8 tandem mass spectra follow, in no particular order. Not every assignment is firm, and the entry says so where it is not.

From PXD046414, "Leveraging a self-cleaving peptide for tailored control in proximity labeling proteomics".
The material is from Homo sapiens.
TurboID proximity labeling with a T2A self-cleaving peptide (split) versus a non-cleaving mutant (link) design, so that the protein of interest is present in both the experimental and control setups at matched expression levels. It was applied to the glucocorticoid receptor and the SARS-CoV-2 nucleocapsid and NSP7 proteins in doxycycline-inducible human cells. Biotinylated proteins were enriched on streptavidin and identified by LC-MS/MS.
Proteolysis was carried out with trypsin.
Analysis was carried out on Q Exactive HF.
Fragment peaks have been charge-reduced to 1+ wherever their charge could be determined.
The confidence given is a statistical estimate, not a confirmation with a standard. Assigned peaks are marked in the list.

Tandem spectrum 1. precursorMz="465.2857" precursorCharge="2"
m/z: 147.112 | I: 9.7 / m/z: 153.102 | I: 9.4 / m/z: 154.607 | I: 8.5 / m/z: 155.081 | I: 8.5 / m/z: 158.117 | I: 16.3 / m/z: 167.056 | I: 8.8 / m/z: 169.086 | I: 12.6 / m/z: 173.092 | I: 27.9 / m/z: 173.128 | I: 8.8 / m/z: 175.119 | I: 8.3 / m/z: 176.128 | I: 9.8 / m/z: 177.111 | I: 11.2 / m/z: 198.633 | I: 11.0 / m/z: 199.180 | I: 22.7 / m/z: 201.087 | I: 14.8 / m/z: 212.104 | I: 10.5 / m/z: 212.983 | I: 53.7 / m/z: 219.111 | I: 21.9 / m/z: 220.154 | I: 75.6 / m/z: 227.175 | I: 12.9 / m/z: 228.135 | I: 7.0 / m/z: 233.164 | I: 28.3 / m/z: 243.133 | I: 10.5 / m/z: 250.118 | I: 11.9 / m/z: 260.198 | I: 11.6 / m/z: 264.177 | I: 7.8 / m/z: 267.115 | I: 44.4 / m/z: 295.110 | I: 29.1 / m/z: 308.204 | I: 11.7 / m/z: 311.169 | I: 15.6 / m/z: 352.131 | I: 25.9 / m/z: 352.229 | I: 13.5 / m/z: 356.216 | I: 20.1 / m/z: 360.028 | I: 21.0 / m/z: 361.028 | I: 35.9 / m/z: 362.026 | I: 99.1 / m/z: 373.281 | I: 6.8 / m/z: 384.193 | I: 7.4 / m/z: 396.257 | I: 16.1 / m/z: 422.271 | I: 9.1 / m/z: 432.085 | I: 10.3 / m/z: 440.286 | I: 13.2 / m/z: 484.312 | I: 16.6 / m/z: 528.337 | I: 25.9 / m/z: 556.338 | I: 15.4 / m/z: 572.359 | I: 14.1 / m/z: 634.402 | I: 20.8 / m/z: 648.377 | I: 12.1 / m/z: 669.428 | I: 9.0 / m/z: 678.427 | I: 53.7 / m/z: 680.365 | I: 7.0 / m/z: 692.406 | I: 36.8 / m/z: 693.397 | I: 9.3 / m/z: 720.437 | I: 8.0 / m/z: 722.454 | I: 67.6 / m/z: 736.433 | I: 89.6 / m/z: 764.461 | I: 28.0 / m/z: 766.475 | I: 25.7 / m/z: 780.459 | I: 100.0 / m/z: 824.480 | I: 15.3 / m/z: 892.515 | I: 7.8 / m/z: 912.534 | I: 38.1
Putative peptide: no confident match

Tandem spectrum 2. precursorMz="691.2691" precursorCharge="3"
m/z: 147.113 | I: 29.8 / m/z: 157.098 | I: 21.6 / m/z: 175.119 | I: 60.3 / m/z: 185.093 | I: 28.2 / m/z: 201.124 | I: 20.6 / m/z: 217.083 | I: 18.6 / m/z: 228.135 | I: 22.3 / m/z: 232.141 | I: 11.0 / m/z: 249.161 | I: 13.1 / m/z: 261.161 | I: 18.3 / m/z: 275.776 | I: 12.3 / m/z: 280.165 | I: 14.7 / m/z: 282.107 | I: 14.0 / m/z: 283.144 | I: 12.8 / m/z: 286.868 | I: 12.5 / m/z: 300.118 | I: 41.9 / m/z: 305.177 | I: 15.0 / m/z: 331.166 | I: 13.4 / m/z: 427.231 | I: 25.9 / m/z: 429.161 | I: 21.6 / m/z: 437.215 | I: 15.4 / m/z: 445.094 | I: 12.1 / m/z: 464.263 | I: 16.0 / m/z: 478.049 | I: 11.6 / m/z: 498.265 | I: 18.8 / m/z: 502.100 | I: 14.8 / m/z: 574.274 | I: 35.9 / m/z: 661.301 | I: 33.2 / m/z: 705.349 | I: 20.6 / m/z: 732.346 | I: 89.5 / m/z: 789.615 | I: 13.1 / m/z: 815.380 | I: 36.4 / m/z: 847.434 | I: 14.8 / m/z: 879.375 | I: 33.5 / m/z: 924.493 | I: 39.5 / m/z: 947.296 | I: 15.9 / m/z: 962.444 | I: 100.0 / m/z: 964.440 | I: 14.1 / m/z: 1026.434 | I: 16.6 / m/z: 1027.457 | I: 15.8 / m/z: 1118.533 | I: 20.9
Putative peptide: no peptide assigned

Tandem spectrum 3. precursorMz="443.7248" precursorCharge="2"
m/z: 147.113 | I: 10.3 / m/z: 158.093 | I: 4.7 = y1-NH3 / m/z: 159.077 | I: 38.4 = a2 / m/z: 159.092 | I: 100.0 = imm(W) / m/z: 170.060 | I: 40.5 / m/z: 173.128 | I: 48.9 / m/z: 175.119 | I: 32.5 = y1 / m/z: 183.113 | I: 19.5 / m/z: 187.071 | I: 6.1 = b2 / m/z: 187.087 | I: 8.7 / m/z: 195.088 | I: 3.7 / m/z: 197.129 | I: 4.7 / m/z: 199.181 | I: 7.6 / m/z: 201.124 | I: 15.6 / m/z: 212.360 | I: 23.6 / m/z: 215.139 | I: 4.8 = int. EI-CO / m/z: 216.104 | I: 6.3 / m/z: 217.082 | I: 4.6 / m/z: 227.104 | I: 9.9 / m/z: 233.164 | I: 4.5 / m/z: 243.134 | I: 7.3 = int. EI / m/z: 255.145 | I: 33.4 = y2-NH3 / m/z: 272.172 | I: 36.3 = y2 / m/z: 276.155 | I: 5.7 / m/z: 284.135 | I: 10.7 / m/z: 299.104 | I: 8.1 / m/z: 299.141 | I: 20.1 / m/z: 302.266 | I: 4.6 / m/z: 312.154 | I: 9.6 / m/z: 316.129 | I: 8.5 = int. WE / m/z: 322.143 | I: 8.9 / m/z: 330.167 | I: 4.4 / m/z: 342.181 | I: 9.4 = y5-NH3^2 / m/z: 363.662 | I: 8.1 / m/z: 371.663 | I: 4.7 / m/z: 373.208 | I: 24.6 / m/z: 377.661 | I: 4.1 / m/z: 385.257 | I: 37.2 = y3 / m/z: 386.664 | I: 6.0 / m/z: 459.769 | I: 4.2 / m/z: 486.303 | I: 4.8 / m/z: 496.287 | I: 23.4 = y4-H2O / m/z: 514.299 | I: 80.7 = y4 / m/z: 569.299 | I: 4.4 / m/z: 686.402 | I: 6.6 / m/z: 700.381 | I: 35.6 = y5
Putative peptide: DAWEIPR, probability 90%
Mods: none
Mass error: +0.7 ppm

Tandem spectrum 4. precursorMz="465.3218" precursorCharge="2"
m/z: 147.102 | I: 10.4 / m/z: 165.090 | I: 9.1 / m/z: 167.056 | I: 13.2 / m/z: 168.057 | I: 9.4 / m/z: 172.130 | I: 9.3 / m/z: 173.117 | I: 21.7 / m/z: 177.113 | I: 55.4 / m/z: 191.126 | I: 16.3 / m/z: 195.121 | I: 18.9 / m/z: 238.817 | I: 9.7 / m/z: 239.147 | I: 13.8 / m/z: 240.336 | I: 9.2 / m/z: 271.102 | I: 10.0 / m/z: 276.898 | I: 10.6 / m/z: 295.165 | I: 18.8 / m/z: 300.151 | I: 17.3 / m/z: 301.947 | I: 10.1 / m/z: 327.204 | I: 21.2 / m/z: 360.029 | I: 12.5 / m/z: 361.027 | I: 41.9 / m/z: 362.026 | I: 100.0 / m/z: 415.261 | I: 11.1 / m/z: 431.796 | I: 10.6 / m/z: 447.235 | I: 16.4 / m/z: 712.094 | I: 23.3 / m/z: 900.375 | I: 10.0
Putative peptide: no reliable match

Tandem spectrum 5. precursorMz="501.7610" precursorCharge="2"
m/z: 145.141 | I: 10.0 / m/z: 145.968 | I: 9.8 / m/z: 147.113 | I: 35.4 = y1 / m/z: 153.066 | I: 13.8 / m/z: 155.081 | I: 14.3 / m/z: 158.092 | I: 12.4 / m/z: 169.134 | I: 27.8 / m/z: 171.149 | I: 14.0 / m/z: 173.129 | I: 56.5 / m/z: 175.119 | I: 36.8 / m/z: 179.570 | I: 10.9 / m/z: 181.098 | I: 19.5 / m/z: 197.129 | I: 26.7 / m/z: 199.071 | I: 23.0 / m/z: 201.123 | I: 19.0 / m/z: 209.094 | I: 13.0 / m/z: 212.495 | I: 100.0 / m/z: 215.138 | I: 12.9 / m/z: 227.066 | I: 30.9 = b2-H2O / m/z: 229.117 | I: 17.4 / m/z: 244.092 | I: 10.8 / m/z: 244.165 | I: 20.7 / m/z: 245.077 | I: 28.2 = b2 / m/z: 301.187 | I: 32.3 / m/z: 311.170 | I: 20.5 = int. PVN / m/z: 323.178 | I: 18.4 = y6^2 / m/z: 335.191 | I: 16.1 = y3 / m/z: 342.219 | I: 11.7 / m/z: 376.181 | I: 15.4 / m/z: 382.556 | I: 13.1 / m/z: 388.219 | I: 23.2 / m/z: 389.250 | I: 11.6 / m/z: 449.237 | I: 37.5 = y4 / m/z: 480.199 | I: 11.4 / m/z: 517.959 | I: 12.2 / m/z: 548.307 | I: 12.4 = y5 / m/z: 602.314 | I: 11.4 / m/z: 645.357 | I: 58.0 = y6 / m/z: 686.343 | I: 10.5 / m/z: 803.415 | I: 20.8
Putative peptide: EDLPVNTSK, probability 85%
Mods: none
Mass error: +4.5 ppm

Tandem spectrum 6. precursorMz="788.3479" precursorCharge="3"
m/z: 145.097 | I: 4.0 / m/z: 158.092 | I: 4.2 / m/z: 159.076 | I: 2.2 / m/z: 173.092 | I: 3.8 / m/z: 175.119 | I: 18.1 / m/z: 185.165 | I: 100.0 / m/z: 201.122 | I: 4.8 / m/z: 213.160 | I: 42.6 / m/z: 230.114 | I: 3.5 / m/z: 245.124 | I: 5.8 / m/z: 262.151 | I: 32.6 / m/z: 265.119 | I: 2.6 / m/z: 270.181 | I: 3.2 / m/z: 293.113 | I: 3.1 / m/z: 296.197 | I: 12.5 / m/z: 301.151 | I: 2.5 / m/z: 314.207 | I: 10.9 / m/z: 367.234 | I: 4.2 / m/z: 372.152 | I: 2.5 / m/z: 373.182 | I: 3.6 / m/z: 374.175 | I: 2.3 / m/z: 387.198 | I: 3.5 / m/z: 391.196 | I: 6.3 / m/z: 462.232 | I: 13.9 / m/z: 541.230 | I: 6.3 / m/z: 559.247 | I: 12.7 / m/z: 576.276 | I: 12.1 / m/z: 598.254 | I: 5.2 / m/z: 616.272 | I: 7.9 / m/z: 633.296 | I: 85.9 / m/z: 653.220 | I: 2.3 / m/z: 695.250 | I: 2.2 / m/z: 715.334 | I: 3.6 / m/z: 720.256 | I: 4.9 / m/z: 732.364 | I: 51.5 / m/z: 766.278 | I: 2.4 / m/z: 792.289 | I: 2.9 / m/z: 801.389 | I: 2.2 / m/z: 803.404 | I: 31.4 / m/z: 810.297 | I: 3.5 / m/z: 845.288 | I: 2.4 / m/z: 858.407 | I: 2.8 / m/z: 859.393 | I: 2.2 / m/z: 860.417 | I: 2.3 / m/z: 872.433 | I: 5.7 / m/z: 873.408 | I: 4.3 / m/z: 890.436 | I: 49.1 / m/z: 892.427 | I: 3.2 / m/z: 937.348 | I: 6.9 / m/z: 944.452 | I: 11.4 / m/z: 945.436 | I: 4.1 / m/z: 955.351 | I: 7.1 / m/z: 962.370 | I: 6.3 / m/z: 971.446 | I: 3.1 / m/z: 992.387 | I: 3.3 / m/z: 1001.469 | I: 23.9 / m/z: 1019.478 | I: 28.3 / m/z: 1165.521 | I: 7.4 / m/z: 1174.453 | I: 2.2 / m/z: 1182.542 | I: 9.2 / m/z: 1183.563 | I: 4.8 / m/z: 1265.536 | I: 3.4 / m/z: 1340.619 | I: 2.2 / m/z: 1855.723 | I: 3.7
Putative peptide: unassigned

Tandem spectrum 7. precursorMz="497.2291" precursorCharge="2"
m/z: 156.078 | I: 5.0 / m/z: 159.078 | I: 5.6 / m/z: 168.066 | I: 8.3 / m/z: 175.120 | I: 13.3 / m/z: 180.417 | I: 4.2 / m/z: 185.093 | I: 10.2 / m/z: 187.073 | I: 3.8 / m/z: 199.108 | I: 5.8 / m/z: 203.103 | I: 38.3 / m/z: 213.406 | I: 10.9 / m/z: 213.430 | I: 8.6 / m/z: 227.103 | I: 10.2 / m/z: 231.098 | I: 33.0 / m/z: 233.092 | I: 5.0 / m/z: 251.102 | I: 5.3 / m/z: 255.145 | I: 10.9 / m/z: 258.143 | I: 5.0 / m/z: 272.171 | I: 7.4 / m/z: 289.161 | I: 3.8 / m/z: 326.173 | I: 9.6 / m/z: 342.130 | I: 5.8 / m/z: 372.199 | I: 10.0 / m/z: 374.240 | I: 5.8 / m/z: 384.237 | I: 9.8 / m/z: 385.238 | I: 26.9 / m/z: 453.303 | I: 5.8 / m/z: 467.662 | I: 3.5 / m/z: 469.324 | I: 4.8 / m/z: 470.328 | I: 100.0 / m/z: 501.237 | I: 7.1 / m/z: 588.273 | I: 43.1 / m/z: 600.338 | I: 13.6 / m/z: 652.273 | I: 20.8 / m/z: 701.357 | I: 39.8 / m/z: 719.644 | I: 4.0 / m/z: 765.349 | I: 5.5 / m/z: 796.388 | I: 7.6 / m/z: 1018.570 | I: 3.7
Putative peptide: unassigned

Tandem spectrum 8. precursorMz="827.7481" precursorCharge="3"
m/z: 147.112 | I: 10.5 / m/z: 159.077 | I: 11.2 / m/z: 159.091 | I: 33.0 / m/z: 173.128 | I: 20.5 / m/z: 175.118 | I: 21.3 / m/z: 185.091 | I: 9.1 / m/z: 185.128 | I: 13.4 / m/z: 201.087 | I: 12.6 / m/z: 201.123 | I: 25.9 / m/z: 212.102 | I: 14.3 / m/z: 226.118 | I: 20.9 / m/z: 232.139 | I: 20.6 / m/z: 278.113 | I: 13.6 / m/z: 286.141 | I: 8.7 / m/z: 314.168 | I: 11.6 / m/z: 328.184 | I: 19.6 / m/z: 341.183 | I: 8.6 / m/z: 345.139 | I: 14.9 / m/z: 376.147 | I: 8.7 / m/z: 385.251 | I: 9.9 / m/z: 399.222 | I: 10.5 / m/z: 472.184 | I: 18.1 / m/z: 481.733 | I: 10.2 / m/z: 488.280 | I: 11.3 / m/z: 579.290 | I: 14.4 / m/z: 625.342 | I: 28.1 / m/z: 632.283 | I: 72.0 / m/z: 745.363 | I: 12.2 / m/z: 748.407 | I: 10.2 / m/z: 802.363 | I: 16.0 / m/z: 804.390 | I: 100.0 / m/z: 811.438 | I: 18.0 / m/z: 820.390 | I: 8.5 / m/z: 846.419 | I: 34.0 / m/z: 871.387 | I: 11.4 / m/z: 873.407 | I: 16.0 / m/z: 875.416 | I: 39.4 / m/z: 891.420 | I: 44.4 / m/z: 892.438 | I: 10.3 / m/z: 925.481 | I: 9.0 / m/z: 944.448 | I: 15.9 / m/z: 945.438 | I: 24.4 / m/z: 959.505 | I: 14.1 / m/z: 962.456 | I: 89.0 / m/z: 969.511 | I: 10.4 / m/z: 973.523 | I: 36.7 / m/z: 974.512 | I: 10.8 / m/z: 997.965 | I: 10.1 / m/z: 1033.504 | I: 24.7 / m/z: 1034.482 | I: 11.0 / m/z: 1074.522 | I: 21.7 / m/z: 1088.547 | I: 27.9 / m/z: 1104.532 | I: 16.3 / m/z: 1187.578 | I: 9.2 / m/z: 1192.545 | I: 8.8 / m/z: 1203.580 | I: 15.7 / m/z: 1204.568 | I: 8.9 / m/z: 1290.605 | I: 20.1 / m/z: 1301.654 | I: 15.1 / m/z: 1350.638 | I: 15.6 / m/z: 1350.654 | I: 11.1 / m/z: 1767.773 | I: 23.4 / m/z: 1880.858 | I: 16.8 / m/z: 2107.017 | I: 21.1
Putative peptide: none found